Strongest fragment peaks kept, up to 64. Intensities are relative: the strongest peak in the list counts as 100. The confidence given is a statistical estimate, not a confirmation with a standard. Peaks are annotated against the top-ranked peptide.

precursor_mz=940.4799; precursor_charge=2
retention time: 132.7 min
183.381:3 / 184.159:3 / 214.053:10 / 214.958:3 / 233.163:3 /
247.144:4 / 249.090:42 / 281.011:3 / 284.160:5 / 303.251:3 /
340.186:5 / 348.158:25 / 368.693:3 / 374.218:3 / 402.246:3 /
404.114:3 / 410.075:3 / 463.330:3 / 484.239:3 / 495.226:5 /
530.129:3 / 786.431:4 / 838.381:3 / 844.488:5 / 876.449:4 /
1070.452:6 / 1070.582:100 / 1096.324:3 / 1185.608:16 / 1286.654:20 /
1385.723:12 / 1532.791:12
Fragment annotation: 247.14 (internal VF); 249.09 (b2); 284.16 (b3-CH4SO); 340.19 (internal PEL); 348.16 (b3); 402.25 (y3); 495.23 (b4); 844.49 (y7); 1070.58 (y9); 1185.61 (y10); 1286.65 (y11); 1385.72 (y12); 1532.79 (y13)
Top candidate: TM[Oxidation]VFVTDPELTEVVQR
Probability correct: 0.99
Other possibilities: none
Precursor mass error: +2.9 ppm | Intensity explained: 79% | Organism: Chlorobaculum tepidum | Observed mass: 1878.945 Da

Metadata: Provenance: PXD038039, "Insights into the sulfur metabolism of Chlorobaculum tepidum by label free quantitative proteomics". The sample analysed here came from Chlorobaculum tepidum TLS. The sample: material: whole cell lysate; time: 40 hours post incubation. Digested with trypsin. Fragmentation by HCD.